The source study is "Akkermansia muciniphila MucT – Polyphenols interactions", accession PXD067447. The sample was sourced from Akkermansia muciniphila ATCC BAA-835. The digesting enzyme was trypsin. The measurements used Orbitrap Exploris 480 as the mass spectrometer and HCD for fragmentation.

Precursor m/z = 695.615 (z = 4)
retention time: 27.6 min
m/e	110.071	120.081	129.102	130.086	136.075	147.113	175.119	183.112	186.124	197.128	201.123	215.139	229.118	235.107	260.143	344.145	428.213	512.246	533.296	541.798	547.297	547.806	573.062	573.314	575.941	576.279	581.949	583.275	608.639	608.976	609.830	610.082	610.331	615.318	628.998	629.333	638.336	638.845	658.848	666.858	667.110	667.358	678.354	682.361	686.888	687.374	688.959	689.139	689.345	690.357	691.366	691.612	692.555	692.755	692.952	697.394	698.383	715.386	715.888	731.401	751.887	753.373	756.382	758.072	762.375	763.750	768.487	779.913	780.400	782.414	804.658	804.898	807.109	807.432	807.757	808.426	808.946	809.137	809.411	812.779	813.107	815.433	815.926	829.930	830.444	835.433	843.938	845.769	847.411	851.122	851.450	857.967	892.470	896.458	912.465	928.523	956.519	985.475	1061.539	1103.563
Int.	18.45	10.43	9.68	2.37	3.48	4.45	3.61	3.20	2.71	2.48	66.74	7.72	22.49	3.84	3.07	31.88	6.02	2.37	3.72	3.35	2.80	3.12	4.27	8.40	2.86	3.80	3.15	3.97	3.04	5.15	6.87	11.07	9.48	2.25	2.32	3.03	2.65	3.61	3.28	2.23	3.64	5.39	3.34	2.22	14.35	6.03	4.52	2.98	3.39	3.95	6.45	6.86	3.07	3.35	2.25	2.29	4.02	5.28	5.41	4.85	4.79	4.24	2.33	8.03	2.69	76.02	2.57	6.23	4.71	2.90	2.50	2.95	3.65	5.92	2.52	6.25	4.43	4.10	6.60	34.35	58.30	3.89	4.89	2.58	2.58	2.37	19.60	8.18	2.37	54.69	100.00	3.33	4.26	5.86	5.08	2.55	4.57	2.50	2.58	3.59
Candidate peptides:
1. DLDFPVRIHGAEIVRHGNGLAYSSR [0.99]
Modifications: none | Backbone bonds with an ion: 16 of 24 | Protein's organism: Akkermansia muciniphila | Neutral mass: 2778.431 Da
Annotation: b15-NH3++ = 851.450 | y21+++ = 763.750 | a2 = 201.123 | y22+++ isotope = 813.107 | y23+++ = 851.122 | y22+++ = 812.779 | b3 = 344.145 | b2 = 229.118 | y16++ = 843.938 | imm H = 110.071 | y22++++ isotope = 610.082 | imm F = 120.081 | y22++++ 2nd isotope = 610.331 | y22++++ = 609.830 | parent-NH3++++ isotope = 691.612 | parent-NH3++++ = 691.366 | y14++ = 779.913 | y13++ isotope = 715.888 | y24++++ 2nd isotope = 667.358 | y13++ = 715.386 | y17+++ isotope = 608.976 | y17++ = 912.465 | y20+++ = 731.401 | b8 = 956.519 | y19+++ = 698.383 | y5 = 583.275 | y15++ = 815.433 | AY internal = 235.107 | y24++++ isotope = 667.110 | y1 = 175.119 | imm Y = 136.075 | y6-H2O = 678.354 | y12++ = 658.848 | y17+++ = 608.639 | b9++ = 547.297 | b17+++ = 638.336 | a8 = 928.523 | PV internal = 197.128 | y4 = 512.246 | y16-NH3++ = 835.433 | y24++++ = 666.858